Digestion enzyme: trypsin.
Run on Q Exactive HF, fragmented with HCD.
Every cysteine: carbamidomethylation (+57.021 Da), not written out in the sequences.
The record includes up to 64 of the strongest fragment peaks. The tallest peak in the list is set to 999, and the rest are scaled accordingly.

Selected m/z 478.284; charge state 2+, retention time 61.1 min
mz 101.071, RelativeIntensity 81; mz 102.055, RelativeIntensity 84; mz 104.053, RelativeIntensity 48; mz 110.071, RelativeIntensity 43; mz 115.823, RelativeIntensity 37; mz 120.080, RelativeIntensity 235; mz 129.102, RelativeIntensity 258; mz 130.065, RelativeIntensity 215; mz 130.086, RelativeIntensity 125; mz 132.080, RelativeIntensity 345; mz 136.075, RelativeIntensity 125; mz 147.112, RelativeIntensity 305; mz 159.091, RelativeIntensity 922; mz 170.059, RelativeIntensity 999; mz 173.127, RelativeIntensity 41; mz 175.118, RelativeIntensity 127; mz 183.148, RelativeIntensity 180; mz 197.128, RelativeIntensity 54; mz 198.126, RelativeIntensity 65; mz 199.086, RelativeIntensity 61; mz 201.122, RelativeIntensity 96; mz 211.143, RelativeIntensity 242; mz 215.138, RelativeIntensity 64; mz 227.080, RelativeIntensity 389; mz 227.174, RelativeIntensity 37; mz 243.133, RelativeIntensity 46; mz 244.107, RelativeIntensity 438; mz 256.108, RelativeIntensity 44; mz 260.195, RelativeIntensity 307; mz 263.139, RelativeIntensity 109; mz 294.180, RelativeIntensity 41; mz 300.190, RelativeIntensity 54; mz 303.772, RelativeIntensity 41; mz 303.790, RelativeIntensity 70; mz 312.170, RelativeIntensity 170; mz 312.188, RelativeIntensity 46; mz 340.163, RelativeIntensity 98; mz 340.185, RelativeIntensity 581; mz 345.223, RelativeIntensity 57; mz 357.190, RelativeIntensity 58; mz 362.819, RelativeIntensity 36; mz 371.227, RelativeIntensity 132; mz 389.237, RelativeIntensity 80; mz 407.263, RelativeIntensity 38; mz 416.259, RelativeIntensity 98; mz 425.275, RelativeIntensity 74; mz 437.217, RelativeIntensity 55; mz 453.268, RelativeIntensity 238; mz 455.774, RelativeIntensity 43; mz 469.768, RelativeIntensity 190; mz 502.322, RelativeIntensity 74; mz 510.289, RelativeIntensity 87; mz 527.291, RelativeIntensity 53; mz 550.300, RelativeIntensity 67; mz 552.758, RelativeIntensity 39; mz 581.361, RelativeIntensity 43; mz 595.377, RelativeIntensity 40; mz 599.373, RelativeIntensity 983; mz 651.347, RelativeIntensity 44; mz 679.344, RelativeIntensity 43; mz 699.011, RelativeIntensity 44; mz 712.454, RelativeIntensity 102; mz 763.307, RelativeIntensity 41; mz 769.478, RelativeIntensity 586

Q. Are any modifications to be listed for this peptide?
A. No reportable modification.

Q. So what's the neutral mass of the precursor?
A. Applying (m/z − 1.00728) × 2 yields 954.553 Da.

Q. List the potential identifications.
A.
  WGLPLELK	firm

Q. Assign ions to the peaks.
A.
599.373: y5
159.091: imm. W
769.478: y7
340.185: int(PLE)
244.107: b2
260.195: y2
147.112: y1
129.102: y1-H2O
211.143: int(LP)
453.268: int(LPLE)
469.768: parent-NH3++
183.148: int(LP-CO)
371.227: y3-H2O
130.086: y1-NH3
712.454: y6
102.055: imm. E
389.237: y3
502.322: y4
215.138: int(LE-CO)
357.190: b3
300.190: y5++
243.133: int(LE)
581.361: y5-H2O

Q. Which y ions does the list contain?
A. y1, y2, y3, y4, y5, y6 and y7.

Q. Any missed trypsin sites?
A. No missed cleavages.